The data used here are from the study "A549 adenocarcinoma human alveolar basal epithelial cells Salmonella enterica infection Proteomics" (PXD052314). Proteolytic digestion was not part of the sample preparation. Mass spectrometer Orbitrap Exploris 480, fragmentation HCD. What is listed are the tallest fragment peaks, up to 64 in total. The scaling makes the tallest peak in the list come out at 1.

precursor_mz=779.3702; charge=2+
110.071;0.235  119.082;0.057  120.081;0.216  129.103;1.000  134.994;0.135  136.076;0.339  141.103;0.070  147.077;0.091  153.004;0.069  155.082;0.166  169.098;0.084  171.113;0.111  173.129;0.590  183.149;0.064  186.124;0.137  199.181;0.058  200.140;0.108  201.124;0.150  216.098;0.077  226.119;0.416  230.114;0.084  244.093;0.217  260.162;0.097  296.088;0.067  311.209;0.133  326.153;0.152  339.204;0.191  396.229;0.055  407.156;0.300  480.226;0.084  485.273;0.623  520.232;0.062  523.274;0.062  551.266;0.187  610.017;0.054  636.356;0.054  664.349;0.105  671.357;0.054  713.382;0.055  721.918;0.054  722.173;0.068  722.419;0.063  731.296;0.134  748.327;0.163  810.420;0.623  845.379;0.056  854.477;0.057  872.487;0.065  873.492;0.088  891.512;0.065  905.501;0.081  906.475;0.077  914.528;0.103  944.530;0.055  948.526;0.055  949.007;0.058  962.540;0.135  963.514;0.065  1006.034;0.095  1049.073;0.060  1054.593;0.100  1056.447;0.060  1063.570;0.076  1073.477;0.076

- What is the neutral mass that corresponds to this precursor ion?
  The value is 1556.726 Da, the product of (m/z − 1.00728) and 2.

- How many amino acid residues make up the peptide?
  It contains 15 residues.

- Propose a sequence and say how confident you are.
  #1 NEYLNNPPMPGALGA (0.99)

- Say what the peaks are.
  136.076 is imm(Y), 147.077 is y2, 216.098 is a2, 226.119 is internal PGA, 244.093 is b2, 260.162 is y3, 326.153 is internal PPM, 339.204 is internal PGAL, 407.156 is b3, 480.226 is internal PPMPG, 485.273 is y6, 551.266 is internal PPMPGA, 731.296 is b6-NH3, 748.327 is b6, 810.420 is y9, 845.379 is b7, 1056.447 is b9-NH3, 1073.477 is b9

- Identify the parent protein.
  Proteasomal ubiquitin receptor ADRM1 (ADRM1, Q16186, Homo sapiens), residues 125 to 139.